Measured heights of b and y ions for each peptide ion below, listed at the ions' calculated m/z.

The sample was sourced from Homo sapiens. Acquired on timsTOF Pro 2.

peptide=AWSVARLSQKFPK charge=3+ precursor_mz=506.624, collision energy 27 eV
244.17	9	y2
258.12	7	b2
260.17	1	y4^2
324.20	2	y5^2
345.16	3	b3
391.23	7	y3
392.73	1	b7^2
444.22	1	b4
502.31	2	y8^2
519.33	2	y4
537.82	10	y9^2
564.32	1	b10^2
587.36	11	y10^2
630.87	100	y11^2
637.85	3	b11^2
647.39	2	y5
671.36	1	b6
686.38	2	b12^2
723.91	13	y12^2
734.42	1	y6
784.45	1	b7
847.50	2	y7
871.48	2	b8
999.54	1	b9
1003.60	1	y8
1074.64	1	y9
1127.63	1	b10
1260.74	1	y11

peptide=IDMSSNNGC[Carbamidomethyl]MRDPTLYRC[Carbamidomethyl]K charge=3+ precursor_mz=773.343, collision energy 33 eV
469.25	100	y7^2
534.22	51	b5
633.75	58	b11^2
739.39	37	y5
750.35	85	y11^2
762.31	65	b7
778.86	45	y12^2
819.33	67	b8
835.88	92	y13^2
892.90	57	y14^2
936.42	78	y15^2
937.49	54	y7
979.36	43	b9
979.94	70	y16^2
1006.44	63	b17^2
1045.46	64	y17^2
1102.97	65	y18^2
1381.53	94	b12

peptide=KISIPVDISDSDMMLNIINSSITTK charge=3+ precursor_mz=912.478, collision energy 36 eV
248.16	32	y2
349.21	39	y3
442.30	35	b4
462.29	27	y4
488.79	20	y9^2
545.81	14	y10^2
549.32	31	y5
578.32	12	b11^2
602.35	27	y11^2
635.83	14	b12^2
636.36	34	y6
638.42	23	b6
667.87	14	y12^2
701.35	23	b13^2
733.39	14	y13^2
750.40	68	y7
753.45	8	b7
766.87	26	b14^2
823.41	25	b15^2
863.48	100	y8
866.53	29	b8
880.43	43	b16^2
891.93	1	y16^2
935.45	22	y17^2
936.98	54	b17^2
953.57	12	b9
976.57	37	y9
993.52	13	b18^2
1050.54	10	b19^2
1068.59	6	b10
1090.61	57	y10
1094.06	15	b20^2
1137.57	9	b21^2
1147.57	17	y21^2
1155.63	7	b11
1194.11	13	b22^2
1203.69	25	y11
1244.64	9	b23^2
1247.62	18	y23^2
1270.65	7	b12
1295.16	23	b24^2
1334.73	6	y12
1401.69	8	b13
1465.78	10	y13
1532.73	16	b14
1645.82	8	b15

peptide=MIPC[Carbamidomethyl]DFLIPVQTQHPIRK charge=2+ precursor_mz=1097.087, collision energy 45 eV
513.35	87	y4
877.39	99	b7
990.48	11	b8
1203.70	100	y10
1316.78	93	y11
1576.93	65	y13

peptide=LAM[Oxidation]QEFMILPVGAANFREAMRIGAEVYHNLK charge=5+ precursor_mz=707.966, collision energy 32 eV
332.16	34	b3
337.68	84	y5^2
387.22	76	y6^2
451.74	78	y7^2
460.22	12	b4
511.30	61	y4
589.27	100	b5
650.36	53	y11^2
674.36	18	y5
736.33	72	b6
773.43	64	y6
867.37	83	b7
967.51	27	y16^2
980.46	65	b8
1018.01	80	b18^2
1093.54	62	b9
1124.08	57	y20^2